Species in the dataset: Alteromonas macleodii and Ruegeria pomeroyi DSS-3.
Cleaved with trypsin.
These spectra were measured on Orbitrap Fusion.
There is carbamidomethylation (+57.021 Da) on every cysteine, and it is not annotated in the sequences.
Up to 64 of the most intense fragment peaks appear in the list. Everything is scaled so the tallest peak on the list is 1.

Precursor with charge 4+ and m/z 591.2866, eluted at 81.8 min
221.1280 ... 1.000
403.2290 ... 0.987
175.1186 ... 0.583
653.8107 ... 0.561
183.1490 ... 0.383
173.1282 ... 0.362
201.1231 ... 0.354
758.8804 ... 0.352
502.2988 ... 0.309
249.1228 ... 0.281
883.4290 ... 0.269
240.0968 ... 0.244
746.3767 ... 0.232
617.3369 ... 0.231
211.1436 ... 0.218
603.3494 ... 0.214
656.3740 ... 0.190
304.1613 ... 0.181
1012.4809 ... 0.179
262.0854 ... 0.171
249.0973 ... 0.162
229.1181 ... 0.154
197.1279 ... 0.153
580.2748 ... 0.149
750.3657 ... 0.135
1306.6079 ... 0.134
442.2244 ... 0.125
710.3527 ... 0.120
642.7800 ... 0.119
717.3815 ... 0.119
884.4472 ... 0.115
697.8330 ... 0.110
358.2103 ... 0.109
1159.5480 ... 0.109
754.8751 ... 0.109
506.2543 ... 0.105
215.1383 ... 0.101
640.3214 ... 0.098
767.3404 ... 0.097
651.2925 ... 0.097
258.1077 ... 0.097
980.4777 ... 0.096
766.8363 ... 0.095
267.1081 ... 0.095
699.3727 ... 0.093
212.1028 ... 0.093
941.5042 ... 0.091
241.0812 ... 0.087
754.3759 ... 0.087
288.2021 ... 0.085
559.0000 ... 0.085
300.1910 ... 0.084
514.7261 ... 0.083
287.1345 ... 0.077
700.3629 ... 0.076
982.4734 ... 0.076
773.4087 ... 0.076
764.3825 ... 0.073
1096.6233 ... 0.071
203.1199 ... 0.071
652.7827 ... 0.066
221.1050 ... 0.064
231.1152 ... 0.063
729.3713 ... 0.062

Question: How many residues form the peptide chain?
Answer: Residue count: 20.

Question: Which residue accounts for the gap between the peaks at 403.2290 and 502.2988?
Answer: The gap is 99.0698, which matches valine (V), residue mass 99.0684.

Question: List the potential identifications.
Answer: TFTCEDGKDHLVEINTVVER
Certainty: near certain

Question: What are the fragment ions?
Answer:
a2 221.1280
y3 403.2290
y1 175.1186
y4 502.2988
b2 249.1228
y5 603.3494
y2 304.1613
y6 717.3815
b13++ isotope 767.3404
b13++ 766.8363
y6-H2O 699.3727
y8-H2O 941.5042
int. TVV 300.1910
y2-NH3 287.1345
y6-NH3 700.3629
b11++ 652.7827
b2-H2O 231.1152

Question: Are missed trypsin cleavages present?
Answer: 1, C-terminal to K8.